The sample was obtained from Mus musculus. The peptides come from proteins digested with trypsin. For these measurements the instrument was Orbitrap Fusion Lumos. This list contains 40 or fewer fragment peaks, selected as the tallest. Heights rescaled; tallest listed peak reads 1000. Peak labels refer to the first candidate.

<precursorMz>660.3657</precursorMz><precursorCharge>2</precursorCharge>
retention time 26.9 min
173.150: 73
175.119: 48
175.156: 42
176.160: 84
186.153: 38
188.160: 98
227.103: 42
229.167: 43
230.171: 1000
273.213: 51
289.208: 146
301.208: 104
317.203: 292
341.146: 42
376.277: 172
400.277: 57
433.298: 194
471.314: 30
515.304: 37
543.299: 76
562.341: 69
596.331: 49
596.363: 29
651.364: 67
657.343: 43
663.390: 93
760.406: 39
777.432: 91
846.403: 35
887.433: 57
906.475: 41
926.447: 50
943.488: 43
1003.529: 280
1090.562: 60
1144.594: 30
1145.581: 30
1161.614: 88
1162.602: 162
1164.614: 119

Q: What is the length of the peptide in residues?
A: A total of 8 residues.

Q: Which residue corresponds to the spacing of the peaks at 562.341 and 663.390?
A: Measured gap 101.049 versus residue mass 101.048: a match to threonine (T).

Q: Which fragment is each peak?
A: 376.277 is y1 +K[TMT6plex], 433.298 is y2 +G, 562.341 is y3 +E, 663.390 is y4 +T, 777.432 is y5 +N, 906.475 is y6 +E, 1003.529 is y7 +P, 317.203 is b1 +[TMT6plex]-S, 543.299 is b3 +PE, 657.343 is b4 +N, 887.433 is b6 +TE, 760.406 is y5-NH3, 926.447 is b7-H2O, 289.208 is a1, 515.304 is a3, 651.364 is p-H2O 2+, 227.103 is int(PE), 341.146 is int(PEN), 230.171 is tag ion

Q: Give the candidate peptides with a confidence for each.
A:
1. [TMT6plex]-SPENTEGK[TMT6plex] (99%)

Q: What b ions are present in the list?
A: b1, b3, b4 and b6.

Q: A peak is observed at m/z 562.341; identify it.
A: m/z: 562.341 | Ion: y3 | Description: the last 3 residues (EGK), charge 1+

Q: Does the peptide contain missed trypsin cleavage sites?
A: None.